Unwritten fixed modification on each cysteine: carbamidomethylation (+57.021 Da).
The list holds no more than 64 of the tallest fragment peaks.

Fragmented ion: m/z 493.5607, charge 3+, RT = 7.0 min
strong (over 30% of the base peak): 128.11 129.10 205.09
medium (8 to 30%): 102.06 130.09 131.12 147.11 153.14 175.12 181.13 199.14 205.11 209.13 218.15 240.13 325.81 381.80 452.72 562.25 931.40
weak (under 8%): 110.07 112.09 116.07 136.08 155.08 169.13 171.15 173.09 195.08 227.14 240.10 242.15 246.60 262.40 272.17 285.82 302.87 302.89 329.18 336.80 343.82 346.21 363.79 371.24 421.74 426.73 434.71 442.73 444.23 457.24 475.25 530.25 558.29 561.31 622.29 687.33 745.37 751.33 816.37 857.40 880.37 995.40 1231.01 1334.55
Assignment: [Acetyl]-LAEKDEEM[Oxidation]EQAK
Conf.: 99%
Monoisotopic mass: 1477.6606 Da | Mass error: -0.2 ppm | Explained intensity: 54% | Observed mass: 1477.660 Da
Fragment ions: 102.06 is imm. E | 128.11 is a1 | 129.10 is y1-H2O | 130.09 is y1-NH3 | 147.11 is y1 | 199.14 is a2 | 209.13 is b2-H2O | 218.15 is y2 | 227.14 is b2 | 329.18 is y3-NH3 | 346.21 is y3 | 457.24 is y4-H2O | 475.25 is y4 | 530.25 is y9-CH4SO(2+) | 558.29 is y5-CH4SO | 562.25 is y9(2+) | 622.29 is y5 | 687.33 is y6-CH4SO | 751.33 is y6 | 816.37 is y7-CH4SO | 880.37 is y7 | 931.40 is y8-CH4SO | 995.40 is y8

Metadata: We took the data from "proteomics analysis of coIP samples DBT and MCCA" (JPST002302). The specimen is from Mus musculus. The sample: treatment: IgG control pull-down. Digestion was done with trypsin. Instrument: Q Exactive (fragmentation by HCD).